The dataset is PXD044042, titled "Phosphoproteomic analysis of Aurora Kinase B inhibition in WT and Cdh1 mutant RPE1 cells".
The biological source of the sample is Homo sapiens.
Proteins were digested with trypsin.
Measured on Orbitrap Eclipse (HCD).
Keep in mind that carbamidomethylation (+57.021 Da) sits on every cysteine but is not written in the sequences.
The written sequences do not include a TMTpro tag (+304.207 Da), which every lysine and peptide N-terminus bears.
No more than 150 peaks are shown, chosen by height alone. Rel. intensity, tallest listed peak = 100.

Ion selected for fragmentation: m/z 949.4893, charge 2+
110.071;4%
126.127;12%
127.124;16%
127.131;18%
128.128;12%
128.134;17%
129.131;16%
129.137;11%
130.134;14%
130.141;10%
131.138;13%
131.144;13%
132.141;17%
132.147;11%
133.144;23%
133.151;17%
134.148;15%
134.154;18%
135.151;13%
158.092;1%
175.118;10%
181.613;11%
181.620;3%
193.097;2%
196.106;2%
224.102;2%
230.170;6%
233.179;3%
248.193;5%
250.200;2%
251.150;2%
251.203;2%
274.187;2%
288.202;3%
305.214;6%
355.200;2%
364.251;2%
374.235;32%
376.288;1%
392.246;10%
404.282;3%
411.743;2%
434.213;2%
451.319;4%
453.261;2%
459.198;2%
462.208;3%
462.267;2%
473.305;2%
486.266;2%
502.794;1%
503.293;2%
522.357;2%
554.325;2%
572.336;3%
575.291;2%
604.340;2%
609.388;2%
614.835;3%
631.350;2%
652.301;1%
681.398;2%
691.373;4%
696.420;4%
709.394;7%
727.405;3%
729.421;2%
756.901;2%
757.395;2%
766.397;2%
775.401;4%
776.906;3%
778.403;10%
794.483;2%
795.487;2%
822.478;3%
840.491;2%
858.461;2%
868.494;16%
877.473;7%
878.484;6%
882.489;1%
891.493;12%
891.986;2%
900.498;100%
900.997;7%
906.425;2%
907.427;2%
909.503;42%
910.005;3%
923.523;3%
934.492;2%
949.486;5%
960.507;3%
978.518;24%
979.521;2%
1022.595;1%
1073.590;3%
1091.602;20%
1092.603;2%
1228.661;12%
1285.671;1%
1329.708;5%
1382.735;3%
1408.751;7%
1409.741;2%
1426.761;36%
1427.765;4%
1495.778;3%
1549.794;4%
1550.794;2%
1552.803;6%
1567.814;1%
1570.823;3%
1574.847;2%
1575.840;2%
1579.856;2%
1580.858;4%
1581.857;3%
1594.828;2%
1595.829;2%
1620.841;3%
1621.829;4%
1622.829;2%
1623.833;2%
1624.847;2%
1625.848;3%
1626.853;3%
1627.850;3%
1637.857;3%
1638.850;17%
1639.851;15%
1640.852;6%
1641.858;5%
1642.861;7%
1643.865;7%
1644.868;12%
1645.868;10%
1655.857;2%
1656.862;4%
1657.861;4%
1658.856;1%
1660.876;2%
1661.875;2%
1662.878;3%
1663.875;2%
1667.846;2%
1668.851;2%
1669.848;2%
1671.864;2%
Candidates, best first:
1. S[+79.9663]PTHLTVSSTNTLR	confident, 99%
Mods: phosphorylation on S1
Elemental formula: C71[13C]7H134N21[15N]2O29P
Precursor mass error: +0.5 ppm
Intensity explained: 59%
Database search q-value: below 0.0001
Protein match: Probable JmjC domain-containing histone demethylation protein 2C (JMJD1C, Q15652)
Residues: 1185-1198
Order not fixed by the main ion series: N11-T12
Peak assignments:
immonium H: 110.071
reporter ion: 126.127
reporter ion: 127.124
reporter ion: 127.131
reporter ion: 128.128
reporter ion: 128.134
reporter ion: 129.131
reporter ion: 129.137
reporter ion: 130.134
reporter ion: 130.141
reporter ion: 131.138
reporter ion: 131.144
reporter ion: 132.141
reporter ion: 132.147
reporter ion: 133.144
reporter ion: 133.151
reporter ion: 134.148
reporter ion: 134.154
reporter ion: 135.151
y_1-NH3: 158.092
y_1: 175.118
internal HL: 251.150
y_2: 288.202
whole tag: 305.214
y_4-NH3: 486.266
y_4: 503.293
b_3-H3PO4: 572.336
y_5: 604.340
y_11(2+): 614.835
b_3-H2O: 652.301
y_6: 691.373
b_4-H3PO4: 709.394
b_12-H3PO4(2+): 756.901
y_7: 778.403
b_5-H3PO4: 822.478
y_8: 877.473
y_8 13C: 878.484
parent-H3PO4(2+): 900.498
parent-H3PO4(2+) 13C: 900.997
b_6-H3PO4: 923.523
parent(2+): 949.486
y_9-H2O: 960.507
y_9: 978.518
y_9 13C: 979.521
b_7-H3PO4: 1022.595
y_10-H2O: 1073.590
y_10: 1091.602
y_10 13C: 1092.603
y_11: 1228.661
y_12: 1329.708
y_13-H2O: 1408.751
y_13: 1426.761
y_13 13C: 1427.765